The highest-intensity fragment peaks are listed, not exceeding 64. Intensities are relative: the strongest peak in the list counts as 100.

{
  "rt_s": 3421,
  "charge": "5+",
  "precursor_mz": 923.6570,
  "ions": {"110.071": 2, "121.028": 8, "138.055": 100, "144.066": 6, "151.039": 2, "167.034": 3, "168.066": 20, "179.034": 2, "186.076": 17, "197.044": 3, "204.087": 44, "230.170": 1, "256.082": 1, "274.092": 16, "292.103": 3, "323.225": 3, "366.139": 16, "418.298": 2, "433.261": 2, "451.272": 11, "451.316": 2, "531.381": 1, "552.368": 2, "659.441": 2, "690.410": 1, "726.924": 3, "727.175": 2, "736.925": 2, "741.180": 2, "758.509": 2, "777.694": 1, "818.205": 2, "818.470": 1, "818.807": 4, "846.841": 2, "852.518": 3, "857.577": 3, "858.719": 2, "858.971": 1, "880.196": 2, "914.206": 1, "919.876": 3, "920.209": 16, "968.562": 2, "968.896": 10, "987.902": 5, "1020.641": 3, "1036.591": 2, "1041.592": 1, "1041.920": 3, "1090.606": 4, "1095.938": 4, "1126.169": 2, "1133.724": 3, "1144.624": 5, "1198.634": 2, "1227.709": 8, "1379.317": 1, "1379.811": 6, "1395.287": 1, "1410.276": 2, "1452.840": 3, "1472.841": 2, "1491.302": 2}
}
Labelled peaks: none made
Best hit: no reliable match
Observed mass: 4613.249 Da

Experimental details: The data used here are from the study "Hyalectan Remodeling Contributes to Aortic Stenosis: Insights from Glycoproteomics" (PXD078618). Organism: Homo sapiens. The sample: material: aortic valve leaflet; extract: guanidine HCl extract, glycopeptide enriched (HILIC-Z); multiplexed groups: control valve, noncalcified and calcified regions of diseased valve, pooled reference. Peptides were generated by digestion with trypsin. Instrument and fragmentation method: Orbitrap Ascend, HCD.